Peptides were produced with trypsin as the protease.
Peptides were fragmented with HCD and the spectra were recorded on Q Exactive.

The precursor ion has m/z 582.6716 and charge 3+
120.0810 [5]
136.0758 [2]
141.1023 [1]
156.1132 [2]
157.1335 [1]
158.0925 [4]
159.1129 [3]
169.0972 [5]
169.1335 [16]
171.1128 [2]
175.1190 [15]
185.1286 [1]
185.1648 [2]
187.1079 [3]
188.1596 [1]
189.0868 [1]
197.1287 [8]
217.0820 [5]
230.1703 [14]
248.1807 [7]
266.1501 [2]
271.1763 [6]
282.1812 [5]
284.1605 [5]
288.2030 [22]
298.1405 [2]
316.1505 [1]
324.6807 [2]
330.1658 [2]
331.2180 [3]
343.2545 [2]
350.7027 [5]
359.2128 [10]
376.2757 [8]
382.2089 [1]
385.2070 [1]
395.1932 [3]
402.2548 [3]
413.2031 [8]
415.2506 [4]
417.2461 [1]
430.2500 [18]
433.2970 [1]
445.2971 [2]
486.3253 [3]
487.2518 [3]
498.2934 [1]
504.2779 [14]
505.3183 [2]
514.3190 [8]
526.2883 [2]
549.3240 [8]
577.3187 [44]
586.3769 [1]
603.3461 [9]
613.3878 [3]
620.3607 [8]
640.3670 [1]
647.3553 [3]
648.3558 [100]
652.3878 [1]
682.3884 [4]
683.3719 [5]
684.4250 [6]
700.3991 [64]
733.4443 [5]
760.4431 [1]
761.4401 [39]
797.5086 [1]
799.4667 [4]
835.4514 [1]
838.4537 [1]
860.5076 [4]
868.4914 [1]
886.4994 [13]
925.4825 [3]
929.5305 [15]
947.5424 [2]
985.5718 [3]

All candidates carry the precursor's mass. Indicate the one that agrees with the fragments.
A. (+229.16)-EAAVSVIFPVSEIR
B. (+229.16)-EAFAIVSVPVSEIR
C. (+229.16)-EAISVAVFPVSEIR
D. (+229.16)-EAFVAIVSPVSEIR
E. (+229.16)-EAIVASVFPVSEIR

Answer: B
Matching b and y ions: 9 for A, 17 for B, 9 for C, 12 for D and 9 for E.

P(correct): 0.99
What each peak is:
175.12 y1 +R
288.20 y2 +I
417.25 y3 +E
504.28 y4 +S
603.35 y5 +V
700.40 y6 +P
350.70 y6++
799.47 y7 +V
886.50 y8 +S
985.57 y9 +V
359.21 b1 +(+229.16)-E
430.25 b2 +A
577.32 b3 +F
648.36 b4 +A
761.44 b5 +I
860.51 b6 +V
947.54 b7 +S
158.09 y1-NH3
271.18 y2-NH3
487.25 y4-NH3
682.39 y6-H2O
683.37 y6-NH3
868.49 y8-H2O
929.53 b7-H2O
331.22 a1
402.25 a2
549.32 a3
620.36 a4
733.44 a5
157.13 internal-AI-CO
159.11 internal-VS-CO
169.10 internal-VS-H2O
169.13 internal-VP-CO
185.13 internal-AI
187.11 internal-VS
189.09 internal-SE-CO
197.13 internal-VP
217.08 internal-SE
266.15 internal-SVP-H2O
284.16 internal-SVP
298.14 internal-VSE-H2O
316.15 internal-VSE
330.17 internal-SEI
413.20 internal-PVSE
526.29 internal-PVSEI
120.08 imm(F)
230.17 whole tag